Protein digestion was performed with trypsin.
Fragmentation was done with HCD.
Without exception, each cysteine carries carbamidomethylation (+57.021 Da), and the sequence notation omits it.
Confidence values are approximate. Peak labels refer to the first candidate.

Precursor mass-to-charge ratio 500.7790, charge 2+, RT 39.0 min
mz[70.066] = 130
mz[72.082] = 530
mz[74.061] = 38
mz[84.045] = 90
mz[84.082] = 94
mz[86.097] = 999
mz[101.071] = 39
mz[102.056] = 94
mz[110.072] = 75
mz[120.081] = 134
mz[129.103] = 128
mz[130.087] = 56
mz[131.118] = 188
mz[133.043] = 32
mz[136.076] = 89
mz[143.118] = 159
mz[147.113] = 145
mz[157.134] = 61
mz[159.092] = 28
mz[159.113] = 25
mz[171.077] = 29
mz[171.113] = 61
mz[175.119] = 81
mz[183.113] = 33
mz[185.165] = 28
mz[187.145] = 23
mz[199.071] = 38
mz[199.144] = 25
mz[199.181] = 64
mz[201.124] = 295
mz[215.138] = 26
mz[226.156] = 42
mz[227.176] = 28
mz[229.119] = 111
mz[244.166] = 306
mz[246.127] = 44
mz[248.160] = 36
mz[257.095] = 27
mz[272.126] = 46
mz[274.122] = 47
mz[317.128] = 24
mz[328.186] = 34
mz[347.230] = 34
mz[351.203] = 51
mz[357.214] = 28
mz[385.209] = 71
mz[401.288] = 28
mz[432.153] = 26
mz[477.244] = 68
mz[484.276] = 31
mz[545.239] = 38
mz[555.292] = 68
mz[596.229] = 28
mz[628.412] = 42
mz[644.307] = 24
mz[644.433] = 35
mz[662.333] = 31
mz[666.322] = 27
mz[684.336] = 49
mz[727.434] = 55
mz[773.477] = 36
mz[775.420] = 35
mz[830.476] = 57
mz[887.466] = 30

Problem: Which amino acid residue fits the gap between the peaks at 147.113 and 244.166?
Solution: The distance between the peaks is 97.053, which fits the residue mass of proline (P), 97.053.

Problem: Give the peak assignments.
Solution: {"y1 +K": 147.113, "y2 +P": 244.166, "y7": 727.434, "y8 +C": 887.466, "b2 +LC": 274.122, "b5 +GVD": 545.239, "y1-H2O": 129.103, "y1-NH3": 130.087, "y2-H2O": 226.156, "a2": 246.127, "int DL-CO": 201.124, "int DL": 229.119, "int GVD": 272.126, "int CGV": 317.128, "int VDL": 328.186, "int GVDL": 385.209, "int CGVD": 432.153, "imm. P": 70.066, "imm. V": 72.082, "imm. K-NH3": 84.082, "imm. L/I": 86.097, "imm. C(cam)": 133.043}

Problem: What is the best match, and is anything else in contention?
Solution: LCGVDLVPK [99%]

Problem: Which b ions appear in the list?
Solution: b2 and b5.